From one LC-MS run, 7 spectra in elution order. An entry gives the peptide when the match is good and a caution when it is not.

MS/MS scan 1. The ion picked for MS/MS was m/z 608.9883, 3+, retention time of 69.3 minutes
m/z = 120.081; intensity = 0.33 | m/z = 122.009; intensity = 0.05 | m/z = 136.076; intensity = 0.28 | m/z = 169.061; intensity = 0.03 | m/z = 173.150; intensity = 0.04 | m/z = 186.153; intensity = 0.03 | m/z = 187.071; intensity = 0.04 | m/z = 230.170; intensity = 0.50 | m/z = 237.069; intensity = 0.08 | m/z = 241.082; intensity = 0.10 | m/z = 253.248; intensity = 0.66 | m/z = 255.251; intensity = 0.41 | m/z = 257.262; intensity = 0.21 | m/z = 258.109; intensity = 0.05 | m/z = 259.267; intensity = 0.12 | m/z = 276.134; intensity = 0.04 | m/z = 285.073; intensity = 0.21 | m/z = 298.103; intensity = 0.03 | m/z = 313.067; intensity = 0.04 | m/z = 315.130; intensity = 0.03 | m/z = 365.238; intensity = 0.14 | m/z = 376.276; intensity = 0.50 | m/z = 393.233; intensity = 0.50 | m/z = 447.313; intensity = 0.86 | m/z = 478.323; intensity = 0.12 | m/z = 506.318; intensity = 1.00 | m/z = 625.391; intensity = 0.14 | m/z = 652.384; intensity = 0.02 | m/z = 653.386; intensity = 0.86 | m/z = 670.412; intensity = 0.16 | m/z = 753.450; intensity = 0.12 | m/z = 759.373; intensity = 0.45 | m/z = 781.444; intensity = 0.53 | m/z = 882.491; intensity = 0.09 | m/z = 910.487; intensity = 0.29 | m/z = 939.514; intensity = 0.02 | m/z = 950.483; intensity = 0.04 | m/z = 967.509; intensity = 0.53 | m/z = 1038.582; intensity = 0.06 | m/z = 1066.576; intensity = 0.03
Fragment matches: 376.276: y1 +K[+229.1629] | 447.313: y2 +A | 759.373: y4 +C[+45.9877]Y | 393.233: b1 +[+229.1629]-Y | 506.318: b2 +L | 653.386: b3 +F | 781.444: b4 +Q | 910.487: b5 +E | 967.509: b6 +G | 1066.576: b7 +V | 950.483: b6-NH3 | 365.238: a1 | 478.323: a2 | 625.391: a3 | 753.450: a4 | 882.491: a5 | 939.514: a6 | 1038.582: a7 | 169.061: int EG-H2O | 187.071: int EG | 258.109: int QE | 276.134: int FQ | 285.073: int C[+45.9877]Y-CO | 313.067: int C[+45.9877]Y | 315.130: int QEG | 120.081: immonium F | 136.076: immonium Y | 230.170: cleaved tag
Match: [+229.1629]-YLFQEGVC[+45.9877]YAK[+229.1629]
How sure: high, 90%

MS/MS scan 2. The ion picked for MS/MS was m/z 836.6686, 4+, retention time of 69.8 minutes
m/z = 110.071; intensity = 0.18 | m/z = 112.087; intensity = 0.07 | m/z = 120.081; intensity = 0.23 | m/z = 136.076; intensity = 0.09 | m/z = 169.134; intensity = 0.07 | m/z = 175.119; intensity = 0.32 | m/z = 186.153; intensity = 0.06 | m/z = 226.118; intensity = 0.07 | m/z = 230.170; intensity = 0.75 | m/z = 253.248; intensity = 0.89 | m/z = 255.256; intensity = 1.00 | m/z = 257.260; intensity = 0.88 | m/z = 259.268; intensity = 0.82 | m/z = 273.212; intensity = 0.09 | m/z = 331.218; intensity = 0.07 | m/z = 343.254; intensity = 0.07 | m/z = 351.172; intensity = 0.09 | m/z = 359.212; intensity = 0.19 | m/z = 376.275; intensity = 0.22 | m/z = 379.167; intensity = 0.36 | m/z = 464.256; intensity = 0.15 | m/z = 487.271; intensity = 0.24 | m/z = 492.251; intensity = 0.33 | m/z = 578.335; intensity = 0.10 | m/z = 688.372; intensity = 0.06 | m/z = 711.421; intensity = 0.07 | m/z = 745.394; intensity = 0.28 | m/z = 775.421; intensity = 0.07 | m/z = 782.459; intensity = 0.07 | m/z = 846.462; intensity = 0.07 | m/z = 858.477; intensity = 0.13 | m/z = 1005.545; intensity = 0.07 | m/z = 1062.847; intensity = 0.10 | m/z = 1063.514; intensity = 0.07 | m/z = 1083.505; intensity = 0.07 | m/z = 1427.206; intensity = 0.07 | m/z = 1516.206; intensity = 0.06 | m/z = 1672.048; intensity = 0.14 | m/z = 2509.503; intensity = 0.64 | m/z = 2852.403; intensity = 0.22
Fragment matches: 376.275: y1 +K[+229.1629] | 578.335: y3 +SD | 343.254: b1 +[+229.1629]-L | 775.421: b5 | 846.462: b6 +A | 711.421: b5-CH4SO | 782.459: b6-CH4SO | 110.071: immonium H | 230.170: cleaved tag
Match: [+229.1629]-LM[+15.9949]GLDAPVLHALHQM[+15.9949]MDLSDDNSSDK[+229.1629]
How sure: very low, 30%
Close rivals: [+229.1629]-LM[+15.9949]GLDAPVLHALHQMM[+15.9949]DLSDDNSSDK[+229.1629] (very low, 30%)

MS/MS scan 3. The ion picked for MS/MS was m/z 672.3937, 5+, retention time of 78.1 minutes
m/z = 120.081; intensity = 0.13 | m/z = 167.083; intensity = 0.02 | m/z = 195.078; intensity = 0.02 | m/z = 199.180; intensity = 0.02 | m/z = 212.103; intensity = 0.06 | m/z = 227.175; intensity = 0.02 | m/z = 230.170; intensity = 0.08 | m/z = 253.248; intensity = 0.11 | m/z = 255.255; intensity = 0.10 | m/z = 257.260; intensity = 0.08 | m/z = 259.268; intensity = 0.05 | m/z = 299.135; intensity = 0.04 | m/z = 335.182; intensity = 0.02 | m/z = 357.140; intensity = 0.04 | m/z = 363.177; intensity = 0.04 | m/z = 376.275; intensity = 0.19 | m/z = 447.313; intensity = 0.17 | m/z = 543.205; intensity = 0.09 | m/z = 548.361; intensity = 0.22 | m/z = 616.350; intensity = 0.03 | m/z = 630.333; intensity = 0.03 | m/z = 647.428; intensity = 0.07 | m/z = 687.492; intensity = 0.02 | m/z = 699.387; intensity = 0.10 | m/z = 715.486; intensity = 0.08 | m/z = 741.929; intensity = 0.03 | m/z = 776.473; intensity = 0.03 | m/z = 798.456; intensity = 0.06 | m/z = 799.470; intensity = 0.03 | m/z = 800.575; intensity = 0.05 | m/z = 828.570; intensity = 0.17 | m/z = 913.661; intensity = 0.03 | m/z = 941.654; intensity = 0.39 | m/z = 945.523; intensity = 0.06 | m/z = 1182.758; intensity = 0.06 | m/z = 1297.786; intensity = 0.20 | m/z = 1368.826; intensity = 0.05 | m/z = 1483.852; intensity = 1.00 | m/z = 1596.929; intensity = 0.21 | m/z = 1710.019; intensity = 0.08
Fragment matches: 376.275: y1 +K[+229.1629] | 447.313: y2 +A | 548.361: y3 +T | 647.428: y4 +V | 776.473: y5 +E | 715.486: b3 +[+229.1629]-K[+229.1629]GA | 828.570: b4 +I | 941.654: b5 +L | 1182.758: b8 +PGS | 1297.786: b9 +D | 1368.826: b10 +A | 1483.852: b11 +D | 1596.929: b12 +I | 1710.019: b13 +I | 687.492: a3 | 800.575: a4 | 913.661: a5 | 199.180: int IL-CO | 212.103: int NP | 227.175: int IL | 299.135: int PNS | 357.140: int PGSD | 543.205: int PGSDAD | 120.081: immonium F | 230.170: cleaved tag
Match: [+229.1629]-K[+229.1629]GAILPGSDADIIILNPNSSFEVTAK[+229.1629]
How sure: very high, 99%

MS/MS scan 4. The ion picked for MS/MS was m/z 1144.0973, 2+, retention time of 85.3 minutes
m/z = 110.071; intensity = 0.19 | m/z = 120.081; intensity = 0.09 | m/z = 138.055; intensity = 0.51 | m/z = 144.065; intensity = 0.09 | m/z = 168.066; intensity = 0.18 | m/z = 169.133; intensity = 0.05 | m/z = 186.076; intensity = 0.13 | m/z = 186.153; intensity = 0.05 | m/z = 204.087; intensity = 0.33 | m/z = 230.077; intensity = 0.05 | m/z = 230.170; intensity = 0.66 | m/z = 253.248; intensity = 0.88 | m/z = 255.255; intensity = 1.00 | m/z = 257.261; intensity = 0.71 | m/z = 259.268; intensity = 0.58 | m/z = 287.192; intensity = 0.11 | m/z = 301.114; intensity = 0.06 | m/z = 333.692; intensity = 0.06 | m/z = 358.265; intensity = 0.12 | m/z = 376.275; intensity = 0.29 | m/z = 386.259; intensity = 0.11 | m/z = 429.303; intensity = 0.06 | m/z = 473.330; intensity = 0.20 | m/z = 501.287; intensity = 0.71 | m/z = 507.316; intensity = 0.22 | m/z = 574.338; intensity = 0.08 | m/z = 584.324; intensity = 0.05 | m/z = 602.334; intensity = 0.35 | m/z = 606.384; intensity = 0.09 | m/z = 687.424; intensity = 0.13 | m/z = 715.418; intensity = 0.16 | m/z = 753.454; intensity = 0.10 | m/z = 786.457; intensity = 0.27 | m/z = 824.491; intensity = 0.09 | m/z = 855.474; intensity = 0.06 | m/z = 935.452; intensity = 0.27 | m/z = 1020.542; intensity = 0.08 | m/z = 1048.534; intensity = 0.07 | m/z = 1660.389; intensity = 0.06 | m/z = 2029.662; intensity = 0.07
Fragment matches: 376.275: y1 +K[+229.1629] | 507.316: y2 +M | 606.384: y3 +V | 753.454: y4 +F | 824.491: y5 +A | 287.192: b1 +[+229.1629]-G | 386.259: b2 +V | 501.287: b3 +D | 602.334: b4 +T | 715.418: b5 +I | 786.457: b6 +A | 935.452: b7 +C[+45.9877] | 1048.534: b8 +I | 584.324: b4-H2O | 358.265: a2 | 574.338: a4 | 687.424: a5 | 1020.542: a8 | 301.114: int NDA | 120.081: immonium F | 230.170: cleaved tag
Match: [+229.1629]-GVDTIAC[+45.9877]ISVNDAFVMK[+229.1629]
How sure: high, 90%

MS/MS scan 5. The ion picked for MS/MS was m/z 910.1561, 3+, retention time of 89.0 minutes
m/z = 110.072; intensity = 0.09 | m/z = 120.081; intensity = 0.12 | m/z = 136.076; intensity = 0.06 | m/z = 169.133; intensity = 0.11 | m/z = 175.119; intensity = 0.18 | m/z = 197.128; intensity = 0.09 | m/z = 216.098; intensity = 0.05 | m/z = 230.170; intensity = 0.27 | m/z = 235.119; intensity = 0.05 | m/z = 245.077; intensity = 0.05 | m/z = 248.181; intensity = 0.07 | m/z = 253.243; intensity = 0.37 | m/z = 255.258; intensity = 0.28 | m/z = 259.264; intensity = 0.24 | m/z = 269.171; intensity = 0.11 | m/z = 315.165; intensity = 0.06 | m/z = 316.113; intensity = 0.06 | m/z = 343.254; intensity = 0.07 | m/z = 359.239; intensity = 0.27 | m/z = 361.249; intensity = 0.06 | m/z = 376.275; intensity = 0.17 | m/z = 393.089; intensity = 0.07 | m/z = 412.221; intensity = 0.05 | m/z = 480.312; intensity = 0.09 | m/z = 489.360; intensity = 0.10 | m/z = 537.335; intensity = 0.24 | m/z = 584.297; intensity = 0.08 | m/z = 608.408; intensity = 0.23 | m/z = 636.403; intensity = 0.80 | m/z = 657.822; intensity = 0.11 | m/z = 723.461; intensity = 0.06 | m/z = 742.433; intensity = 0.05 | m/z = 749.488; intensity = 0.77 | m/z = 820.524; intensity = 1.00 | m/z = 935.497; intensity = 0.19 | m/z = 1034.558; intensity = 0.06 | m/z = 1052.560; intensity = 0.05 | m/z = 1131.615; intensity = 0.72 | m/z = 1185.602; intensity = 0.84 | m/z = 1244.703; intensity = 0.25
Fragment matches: 175.119: y1 +R | 359.239: y3 +AI | 935.497: y8 | 1034.558: y9 +V | 1131.615: y10 +P | 1244.703: y11 +L | 343.254: b1 +[+229.1629]-I | 480.312: b2 +H | 537.335: b3 +G | 269.171: b3²⁺ | 636.403: b4 +V | 749.488: b5 +L | 820.524: b6 +A | 1185.602: b9 +C[+45.9877]TD | 657.822: b10²⁺ +E | 1052.560: b8-H2O | 584.297: b9-H2O²⁺ | 608.408: a4 | 169.133: int PV-CO | 197.128: int PV | 216.098: int SQ | 245.077: int DE | 315.165: int VSQ | 316.113: int DEA | 412.221: int PVSQ | 110.072: immonium H | 120.081: immonium F | 230.170: cleaved tag
Match: [+229.1629]-IHGVLAC[+45.9877]TDEAVLPVSQVFDAIR
How sure: high, 90%

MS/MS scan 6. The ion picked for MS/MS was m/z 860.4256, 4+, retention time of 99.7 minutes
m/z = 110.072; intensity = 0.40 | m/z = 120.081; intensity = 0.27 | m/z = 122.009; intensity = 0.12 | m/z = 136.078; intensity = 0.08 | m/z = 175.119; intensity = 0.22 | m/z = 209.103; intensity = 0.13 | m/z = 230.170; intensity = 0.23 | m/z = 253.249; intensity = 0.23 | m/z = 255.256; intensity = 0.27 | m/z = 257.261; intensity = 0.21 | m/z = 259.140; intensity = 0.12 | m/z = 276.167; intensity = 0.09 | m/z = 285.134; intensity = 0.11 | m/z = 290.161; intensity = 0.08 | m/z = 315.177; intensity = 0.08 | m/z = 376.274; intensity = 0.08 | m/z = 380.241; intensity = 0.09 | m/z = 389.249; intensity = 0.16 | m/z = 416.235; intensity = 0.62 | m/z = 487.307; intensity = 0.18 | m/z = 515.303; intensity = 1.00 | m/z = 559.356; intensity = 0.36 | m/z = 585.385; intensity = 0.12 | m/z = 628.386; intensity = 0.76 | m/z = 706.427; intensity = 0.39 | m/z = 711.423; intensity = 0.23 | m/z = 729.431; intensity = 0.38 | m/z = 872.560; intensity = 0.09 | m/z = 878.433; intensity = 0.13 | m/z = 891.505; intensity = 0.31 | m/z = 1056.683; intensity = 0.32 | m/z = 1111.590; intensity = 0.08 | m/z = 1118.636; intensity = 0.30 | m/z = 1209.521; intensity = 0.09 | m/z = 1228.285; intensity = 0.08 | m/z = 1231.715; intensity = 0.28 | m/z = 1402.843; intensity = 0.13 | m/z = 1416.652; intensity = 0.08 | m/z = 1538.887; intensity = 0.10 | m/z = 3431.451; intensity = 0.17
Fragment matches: 175.119: y1 +R | 276.167: y2 +T | 389.249: y3 +I | 559.356: y5 +GI | 706.427: y6 +F | 891.505: y8 +GQ | 1118.636: y11 +GGL | 1231.715: y12 +L | 1538.887: y15 +HAV | 416.235: b2 +[+229.1629]-GE | 515.303: b3 +V | 628.386: b4 +L | 729.431: b5 +T | 878.433: b6 +C[+45.9877] | 259.140: y2-NH3 | 711.423: b5-H2O | 487.307: a3 | 209.103: int HA | 285.134: int FH | 110.072: immonium H | 120.081: immonium F | 230.170: cleaved tag
Match: [+229.1629]-GEVLTC[+45.9877]SEDDNSDLFHAVLGGLGQFGIITR
How sure: high, 90%

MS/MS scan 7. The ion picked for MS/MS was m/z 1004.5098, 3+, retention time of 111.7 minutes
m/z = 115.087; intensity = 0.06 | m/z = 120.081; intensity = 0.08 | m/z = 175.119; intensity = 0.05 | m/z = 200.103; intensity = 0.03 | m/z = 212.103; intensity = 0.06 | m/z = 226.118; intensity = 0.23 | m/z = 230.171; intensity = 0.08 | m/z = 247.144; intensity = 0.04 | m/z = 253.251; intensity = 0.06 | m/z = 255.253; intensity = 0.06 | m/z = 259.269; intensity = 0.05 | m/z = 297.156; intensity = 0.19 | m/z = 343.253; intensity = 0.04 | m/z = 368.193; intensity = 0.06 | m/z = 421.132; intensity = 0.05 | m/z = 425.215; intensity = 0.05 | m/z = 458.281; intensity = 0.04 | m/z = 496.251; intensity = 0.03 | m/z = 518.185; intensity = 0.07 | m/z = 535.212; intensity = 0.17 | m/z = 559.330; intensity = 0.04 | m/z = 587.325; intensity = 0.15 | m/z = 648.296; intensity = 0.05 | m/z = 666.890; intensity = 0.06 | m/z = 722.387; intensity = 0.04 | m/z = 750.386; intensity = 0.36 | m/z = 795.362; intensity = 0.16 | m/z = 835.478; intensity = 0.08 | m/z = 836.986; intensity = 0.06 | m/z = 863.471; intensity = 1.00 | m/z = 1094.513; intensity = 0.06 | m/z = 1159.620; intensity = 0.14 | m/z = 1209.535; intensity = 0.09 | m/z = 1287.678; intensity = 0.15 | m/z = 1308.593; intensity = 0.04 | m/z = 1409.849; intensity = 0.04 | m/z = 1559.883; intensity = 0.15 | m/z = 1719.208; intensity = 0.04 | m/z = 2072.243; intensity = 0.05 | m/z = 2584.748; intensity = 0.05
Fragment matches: 175.119: y1 +R | 535.212: y4 +PNC[+45.9877] | 648.296: y5 +L | 795.362: y6 +F | 1094.513: y9 +ALD | 1209.535: y10 +D | 1308.593: y11 +V | 343.253: b1 +[+229.1629]-L | 458.281: b2 +D | 587.325: b3 +E | 750.386: b4 +Y | 863.471: b5 +I | 1159.620: b8 +PQA | 1287.678: b10 +AG | 421.132: y3-NH3 | 518.185: y4-NH3 | 559.330: a3 | 722.387: a4 | 835.478: a5 | 200.103: int QA | 212.103: int PN | 226.118: int PQ | 247.144: int VF | 297.156: int PQA | 368.193: int PQAA | 425.215: int PQAAG | 496.251: int PQAAGA | 120.081: immonium F | 230.171: cleaved tag
Match: [+229.1629]-LDEYIPQAAGAVFVVDALDFLPNC[+45.9877]R
How sure: high, 90%

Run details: The biological source of the sample is Lathyrus oleraceus subsp. oleraceus. The sample: material: seed protein isolate. Proteins were proteolysed with trypsin. The data come from Q Exactive.